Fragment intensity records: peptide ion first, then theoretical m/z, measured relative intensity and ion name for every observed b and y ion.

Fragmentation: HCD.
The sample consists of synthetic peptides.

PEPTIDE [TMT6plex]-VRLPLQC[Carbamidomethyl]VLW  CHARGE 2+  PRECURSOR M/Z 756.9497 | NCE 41
BEGIN PEAKS
> 205.097=34 y1
> 318.181=12 y2
> 329.239=6 b1
> 404.784=16 b5++
> 468.813=60 b6++
> 485.340=18 b2
> 548.829=100 b7++
> 598.363=16 b8++
> 654.905=5 b9++
> 695.477=5 b4
> 808.561=24 b5
> 936.619=40 b6
> 1096.650=26 b7
> 1195.718=11 b8
END PEAKS

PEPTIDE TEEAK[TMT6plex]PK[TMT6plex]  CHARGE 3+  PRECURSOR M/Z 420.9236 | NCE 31
BEGIN PEAKS
> 231.098=36 b2
> 237.168=9 y2++
> 360.140=8 b3
> 376.276=12 y1
> 394.721=2 b5++
> 415.797=17 y3++
> 451.315=31 y4++
> 473.328=100 y2
> 515.837=79 y5++
> 580.358=9 y6++
> 788.435=2 b5
END PEAKS

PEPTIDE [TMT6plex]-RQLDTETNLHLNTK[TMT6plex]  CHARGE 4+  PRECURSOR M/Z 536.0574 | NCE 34
BEGIN PEAKS
> 257.669=2 b2++
> 314.211=1 b3++
> 371.724=32 b4++
> 376.276=19 y1
> 386.271=1 b1
> 421.258=12 y5++
> 422.248=2 b5++
> 477.323=23 y2
> 477.800=2 y6++
> 479.926=34 b10+++
> 486.769=7 b6++
> 517.621=10 b11+++
> 534.822=1 y7++
> 537.293=10 b7++
> 555.635=11 b12+++
> 589.318=1 b13+++
> 591.366=69 y3
> 594.315=100 b8++
> 649.867=2 y9++
> 650.857=90 b9++
> 700.391=8 y10++
> 704.450=35 y4
> 719.386=10 b10++
> 742.441=1 b4
> 757.904=1 y11++
> 841.509=3 y5
> 1187.622=3 b8
> 1300.706=1 b9
END PEAKS

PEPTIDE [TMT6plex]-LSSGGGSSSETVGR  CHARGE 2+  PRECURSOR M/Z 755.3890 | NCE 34
BEGIN PEAKS
> 175.119=36 y1
> 232.140=13 y2
> 331.209=9 y3
> 343.254=100 b1
> 430.286=38 b2
> 432.257=50 y4
> 517.318=18 b3
> 561.299=4 y5
> 574.340=10 b4
> 631.361=8 b5
> 648.331=6 y6
> 688.383=10 b6
> 735.363=6 y7
> 775.415=14 b7
> 822.395=3 y8
> 862.447=14 b8
> 879.417=4 y9
> 936.438=7 y10
> 949.479=8 b9
> 993.460=16 y11
> 1078.521=24 b10
> 1080.492=22 y12
> 1167.524=65 y13
> 1179.569=15 b11
> 1278.637=6 b12
> 1335.659=11 b13
END PEAKS

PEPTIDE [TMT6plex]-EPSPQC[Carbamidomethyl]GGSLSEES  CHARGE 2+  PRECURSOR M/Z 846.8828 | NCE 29
BEGIN PEAKS
> 106.050=8 y1
> 235.092=25 y2
> 359.213=60 b1
> 364.135=8 y3
> 451.167=14 y4
> 543.298=100 b3
> 564.251=8 y5
> 708.305=3 y7
> 765.326=3 y8
> 768.409=88 b5
> 925.357=5 y9
> 928.440=49 b6
> 985.461=22 b7
> 1042.483=30 b8
> 1129.515=56 b9
> 1150.468=15 y11
> 1242.599=60 b10
> 1329.631=26 b11
> 1334.553=7 y13
> 1458.673=13 b12
END PEAKS

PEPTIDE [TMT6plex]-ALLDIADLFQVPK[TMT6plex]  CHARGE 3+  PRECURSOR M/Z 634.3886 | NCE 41
BEGIN PEAKS
> 237.168=7 y2++
> 301.207=5 b1
> 376.276=23 y1
> 414.291=9 b2
> 473.328=100 y2
> 527.375=9 b3
> 572.397=8 y3
> 642.402=61 b4
> 700.456=4 y4
> 755.486=18 b5
> 826.524=8 b6
> 847.524=2 y5
> 941.551=70 b7
> 1054.635=10 b8
> 1201.703=1 b9
END PEAKS

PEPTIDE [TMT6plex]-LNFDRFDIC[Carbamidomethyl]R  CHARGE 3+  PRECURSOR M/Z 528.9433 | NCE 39
BEGIN PEAKS
> 175.119=56 y1
> 335.150=15 y2
> 343.254=34 b1
> 433.719=36 y6++
> 438.250=14 b5++
> 448.234=72 y3
> 457.297=48 b2
> 511.785=4 b6++
> 563.261=32 y4
> 564.766=4 y8++
> 569.298=100 b7++
> 604.366=13 b3
> 621.788=7 y9++
> 625.840=6 b8++
> 710.329=28 y5
> 719.393=29 b4
> 981.457=8 y7
END PEAKS

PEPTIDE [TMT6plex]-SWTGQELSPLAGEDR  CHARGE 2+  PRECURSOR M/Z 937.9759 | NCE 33
BEGIN PEAKS
> 175.119=100 y1
> 290.146=65 y2
> 317.202=80 b1
> 476.210=14 y4
> 503.282=47 b2
> 547.247=19 y5
> 604.329=49 b3
> 661.351=16 b4
> 757.384=52 y7
> 789.409=38 b5
> 844.416=42 y8
> 918.452=72 b6
> 957.500=55 y9
> 1031.536=58 b7
> 1086.543=27 y10
> 1118.568=65 b8
> 1214.601=10 y11
> 1271.623=64 y12
> 1328.705=15 b10
> 1372.670=57 y13
> 1399.742=14 b11
> 1558.750=24 y14
> 1700.833=20 b14
END PEAKS